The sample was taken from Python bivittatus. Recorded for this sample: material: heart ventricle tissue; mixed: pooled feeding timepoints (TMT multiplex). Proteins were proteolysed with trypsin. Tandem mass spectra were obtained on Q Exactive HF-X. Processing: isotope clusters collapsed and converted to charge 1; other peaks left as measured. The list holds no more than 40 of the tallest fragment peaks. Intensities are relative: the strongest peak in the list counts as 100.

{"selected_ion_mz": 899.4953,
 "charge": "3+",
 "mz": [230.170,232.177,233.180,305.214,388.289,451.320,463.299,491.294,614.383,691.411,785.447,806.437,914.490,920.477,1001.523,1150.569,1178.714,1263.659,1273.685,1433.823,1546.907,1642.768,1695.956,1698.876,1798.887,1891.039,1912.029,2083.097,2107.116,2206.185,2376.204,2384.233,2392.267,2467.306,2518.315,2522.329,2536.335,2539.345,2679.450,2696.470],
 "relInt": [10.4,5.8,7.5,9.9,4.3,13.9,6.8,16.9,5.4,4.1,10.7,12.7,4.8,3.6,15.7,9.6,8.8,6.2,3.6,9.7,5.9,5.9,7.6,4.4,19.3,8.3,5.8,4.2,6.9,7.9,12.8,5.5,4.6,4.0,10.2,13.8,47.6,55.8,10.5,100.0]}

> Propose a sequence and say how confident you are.
[TMTpro]-WVTDNTEIK[TMTpro]SEGNYK[TMTpro], near certain

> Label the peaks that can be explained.
y1 451.320
y2 614.383
y4 785.447
y5 914.490
y6 1001.523
y7 1433.823
y8 1546.907
y11 1891.039
y13 2107.116
y14 2206.185
b1 491.294
b3 691.411
b4 806.437
b5 920.477
b7 1150.569
b8 1263.659
b9 1695.956
b11 1912.029
b13 2083.097
a1 463.299
p 2696.470
tag ion 305.214

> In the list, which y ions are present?
y1, y2, y4, y5, y6, y7, y8, y11, y13 and y14.

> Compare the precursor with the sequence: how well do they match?
Referenced to the computed m/z of 899.4952, the error is +0.1 ppm.

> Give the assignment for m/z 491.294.
At m/z 491.294 the ion is b1, which denotes the first residue (W), charge 1+.

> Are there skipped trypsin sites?
Yes: after K9 (1 in all).